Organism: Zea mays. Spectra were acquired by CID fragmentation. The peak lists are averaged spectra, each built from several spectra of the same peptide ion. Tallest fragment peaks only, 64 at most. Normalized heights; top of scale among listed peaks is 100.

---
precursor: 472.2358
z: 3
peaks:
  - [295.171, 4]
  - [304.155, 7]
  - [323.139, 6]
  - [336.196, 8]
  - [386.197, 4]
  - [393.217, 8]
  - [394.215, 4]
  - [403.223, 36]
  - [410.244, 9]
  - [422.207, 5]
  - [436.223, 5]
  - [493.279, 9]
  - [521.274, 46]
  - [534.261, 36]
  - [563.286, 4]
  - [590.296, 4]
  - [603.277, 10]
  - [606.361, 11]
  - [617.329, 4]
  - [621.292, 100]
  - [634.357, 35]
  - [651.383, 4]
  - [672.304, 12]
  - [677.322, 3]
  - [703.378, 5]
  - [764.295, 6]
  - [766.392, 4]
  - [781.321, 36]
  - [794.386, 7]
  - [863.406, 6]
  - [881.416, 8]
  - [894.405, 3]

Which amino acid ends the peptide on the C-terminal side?
Arginine, R.

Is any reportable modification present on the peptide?
Yes. Modification entry: carbamidomethylation on C7.

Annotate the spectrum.
y2+: 304.155
y3+: 403.223
y4+: 534.261
y5+: 621.292
y6+: 781.321
y7+: 894.405
b3+: 336.196
b4+: 393.217
b5+: 521.274
b6+: 634.357
b7+: 794.386
b8+: 881.416
y3-NH3+: 386.197
y5-H2O+: 603.277
y6-NH3+: 764.295
b6-NH3+: 617.329
b8-H2O+: 863.406
a5+: 493.279
a6+: 606.361
a7+: 766.392
int. HGQ: 323.139
int. VHGQ: 422.207
int. HGQL: 436.223
b4+ 13C: 394.215

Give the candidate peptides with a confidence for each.
VVHGQLC[Carbamidomethyl]SMVER (99%)

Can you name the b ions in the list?
b3, b4, b5, b6, b7 and b8.

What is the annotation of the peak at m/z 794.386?
mz=794.386; ion=b7+; description=the first 7 residues (VVHGQLC), charge 1+